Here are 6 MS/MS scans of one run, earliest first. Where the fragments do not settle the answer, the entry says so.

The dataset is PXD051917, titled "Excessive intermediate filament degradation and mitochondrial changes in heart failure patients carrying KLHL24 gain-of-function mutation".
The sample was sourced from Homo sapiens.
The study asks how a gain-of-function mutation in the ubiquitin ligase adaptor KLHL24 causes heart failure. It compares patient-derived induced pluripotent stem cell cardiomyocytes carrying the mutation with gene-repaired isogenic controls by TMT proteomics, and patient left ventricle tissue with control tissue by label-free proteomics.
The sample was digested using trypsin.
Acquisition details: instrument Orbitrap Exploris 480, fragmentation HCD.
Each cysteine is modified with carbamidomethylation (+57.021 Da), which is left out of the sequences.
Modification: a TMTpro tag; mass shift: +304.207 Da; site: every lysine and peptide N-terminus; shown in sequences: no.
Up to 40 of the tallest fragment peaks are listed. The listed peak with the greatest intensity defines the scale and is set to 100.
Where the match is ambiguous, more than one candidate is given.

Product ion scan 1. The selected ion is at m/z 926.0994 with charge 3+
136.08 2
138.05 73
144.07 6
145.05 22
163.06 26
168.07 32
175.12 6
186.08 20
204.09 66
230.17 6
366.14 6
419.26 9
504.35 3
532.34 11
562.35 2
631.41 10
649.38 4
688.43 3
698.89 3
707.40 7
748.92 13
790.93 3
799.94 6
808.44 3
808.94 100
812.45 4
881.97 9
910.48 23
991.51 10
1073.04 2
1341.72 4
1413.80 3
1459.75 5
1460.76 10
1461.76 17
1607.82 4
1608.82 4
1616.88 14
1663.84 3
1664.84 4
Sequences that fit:
  GSLSYLN[Glycan:HexNAc2Hex5Fuc1]VTR: 90%
Order not fixed by the main ion series: G1-L3, L6-T9
Annotation:
* 175.12 = y1 +R
* 562.35 = b3 +GSL
* 649.38 = b4 +S
* 812.45 = b5 +Y
* 138.05 = ox HexNAc fragment
* 144.07 = ox HexNAc fragment
* 168.07 = ox HexNAc-2H2O
* 186.08 = ox HexNAc-H2O
* 204.09 = ox HexNAc
* 366.14 = ox HexHexNAc
* 707.40 = Y0++
* 808.94 = Y1++
* 881.97 = Y1+Fuc++
* 910.48 = Y2++
* 991.51 = Y3++
* 1413.80 = Y0
* 1616.88 = Y1
* 136.08 = immonium Y

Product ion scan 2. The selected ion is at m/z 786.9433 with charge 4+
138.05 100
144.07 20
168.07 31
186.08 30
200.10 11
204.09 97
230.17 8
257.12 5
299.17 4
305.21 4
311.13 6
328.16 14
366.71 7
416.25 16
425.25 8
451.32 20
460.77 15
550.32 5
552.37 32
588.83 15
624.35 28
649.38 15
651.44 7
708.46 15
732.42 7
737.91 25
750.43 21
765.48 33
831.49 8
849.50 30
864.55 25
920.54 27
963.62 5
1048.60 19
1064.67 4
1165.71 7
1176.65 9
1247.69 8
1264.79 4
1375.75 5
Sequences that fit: unidentified

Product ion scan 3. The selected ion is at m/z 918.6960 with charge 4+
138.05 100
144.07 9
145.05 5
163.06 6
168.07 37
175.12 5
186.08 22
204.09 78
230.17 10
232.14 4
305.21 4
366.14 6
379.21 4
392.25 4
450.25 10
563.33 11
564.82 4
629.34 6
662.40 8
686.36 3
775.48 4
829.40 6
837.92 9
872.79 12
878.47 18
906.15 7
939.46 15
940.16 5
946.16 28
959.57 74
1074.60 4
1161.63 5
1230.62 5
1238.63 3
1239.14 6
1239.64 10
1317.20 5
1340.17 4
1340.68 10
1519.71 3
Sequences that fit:
  SSCGKENTSDPSLVIAFGR, glycosylated (about 1038 Da of glycan, composition uncertain): 90%
Annotation:
* 175.12 = y1 +R
* 232.14 = y2 +G
* 379.21 = y3 +F
* 450.25 = y4 +A
* 563.33 = y5 +I
* 662.40 = y6 +V
* 775.48 = y7 +L
* 959.57 = y9 +PS
* 1074.60 = y10 +D
* 1161.63 = y11 +S
* 392.25 = b1 +S
* 564.82 = b5++
* 629.34 = b6++ +E
* 686.36 = b7++ +N
* 837.92 = b10++ +TSD
* 829.40 = b10-NH3++
* 138.05 = ox HexNAc fragment
* 144.07 = ox HexNAc fragment
* 168.07 = ox HexNAc-2H2O
* 186.08 = ox HexNAc-H2O
* 204.09 = ox HexNAc
* 366.14 = ox HexHexNAc
* 878.47 = Y0+++
* 946.16 = Y1+++
* 1317.20 = Y0++
* 305.21 = tag ion

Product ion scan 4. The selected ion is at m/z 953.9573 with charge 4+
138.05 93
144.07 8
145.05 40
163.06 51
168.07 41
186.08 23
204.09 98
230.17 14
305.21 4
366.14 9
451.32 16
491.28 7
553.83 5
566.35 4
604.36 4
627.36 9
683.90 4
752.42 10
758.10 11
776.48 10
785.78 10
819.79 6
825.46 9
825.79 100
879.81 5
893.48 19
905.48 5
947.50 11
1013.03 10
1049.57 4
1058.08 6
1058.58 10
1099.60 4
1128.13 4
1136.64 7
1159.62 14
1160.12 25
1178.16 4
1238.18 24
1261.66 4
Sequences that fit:
  GELN[Glycan:HexNAc2Hex7]TSIFSSRPIDK: 90%
Order not fixed by the main ion series: G1-E2, N4-S6, S9-R11, P12-I13
Annotation:
* 451.32 = y1 +K
* 566.35 = y2 +D
* 776.48 = y4 +PI
* 553.83 = y7++ +SSR
* 627.36 = y8++ +F
* 683.90 = y9++ +I
* 491.28 = b2 +GE
* 604.36 = b3 +L
* 138.05 = ox HexNAc fragment
* 144.07 = ox HexNAc fragment
* 168.07 = ox HexNAc-2H2O
* 186.08 = ox HexNAc-H2O
* 204.09 = ox HexNAc
* 366.14 = ox HexHexNAc
* 758.10 = Y0+++
* 825.79 = Y1+++
* 893.48 = Y2+++
* 1136.64 = Y0++
* 1238.18 = Y1++
* 305.21 = tag ion

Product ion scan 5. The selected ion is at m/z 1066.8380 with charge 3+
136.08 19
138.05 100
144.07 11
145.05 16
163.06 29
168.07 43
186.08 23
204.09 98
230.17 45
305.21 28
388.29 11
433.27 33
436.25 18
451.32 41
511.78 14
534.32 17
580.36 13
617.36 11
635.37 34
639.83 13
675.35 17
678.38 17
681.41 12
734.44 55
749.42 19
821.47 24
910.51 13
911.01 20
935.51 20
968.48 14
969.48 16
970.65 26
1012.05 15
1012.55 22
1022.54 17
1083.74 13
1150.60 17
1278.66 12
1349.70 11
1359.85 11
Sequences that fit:
  MLEAYN[Glycan:HexNAc2Hex6]LTEK: 90%
Order not fixed by the main ion series: L2-E3, Y5-L7
Annotation:
* 451.32 = y1 +K
* 580.36 = y2 +E
* 681.41 = y3 +T
* 436.25 = b1 +M
* 678.38 = b3 +LE
* 749.42 = b4 +A
* 138.05 = ox HexNAc fragment
* 144.07 = ox HexNAc fragment
* 168.07 = ox HexNAc-2H2O
* 186.08 = ox HexNAc-H2O
* 204.09 = ox HexNAc
* 910.51 = Y0++
* 1012.05 = Y1++
* 136.08 = immonium Y
* 305.21 = tag ion
* 911.01 = Y0++ iso1
* 1012.55 = Y1++ iso1

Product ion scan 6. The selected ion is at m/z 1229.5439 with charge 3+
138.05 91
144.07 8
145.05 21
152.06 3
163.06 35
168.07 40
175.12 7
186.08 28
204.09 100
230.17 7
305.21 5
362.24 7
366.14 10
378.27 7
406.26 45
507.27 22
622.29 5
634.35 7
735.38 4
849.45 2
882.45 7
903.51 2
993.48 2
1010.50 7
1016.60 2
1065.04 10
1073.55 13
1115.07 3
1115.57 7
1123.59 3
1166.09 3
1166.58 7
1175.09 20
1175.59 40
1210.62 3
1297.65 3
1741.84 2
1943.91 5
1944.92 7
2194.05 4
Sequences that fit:
  TPMTN[Glycan:HexNAc2Hex7]SSIQFLDNAFR: 90%
Order not fixed by the main ion series: P2-M3, T4-N5, N13-F15
Annotation:
* 175.12 = y1 +R
* 507.27 = y4 +NAF
* 622.29 = y5 +D
* 735.38 = y6 +L
* 882.45 = y7 +F
* 1010.50 = y8 +Q
* 1123.59 = y9 +I
* 1210.62 = y10 +S
* 1297.65 = y11 +S
* 406.26 = b1 +T
* 634.35 = b3 +PM
* 849.45 = b5 +TN
* 993.48 = y8-NH3
* 378.27 = a1
* 138.05 = ox HexNAc fragment
* 144.07 = ox HexNAc fragment
* 168.07 = ox HexNAc-2H2O
* 186.08 = ox HexNAc-H2O
* 204.09 = ox HexNAc
* 366.14 = ox HexHexNAc
* 1073.55 = Y0++
* 1175.09 = Y1++
* 305.21 = tag ion
* 1175.59 = Y1++ iso1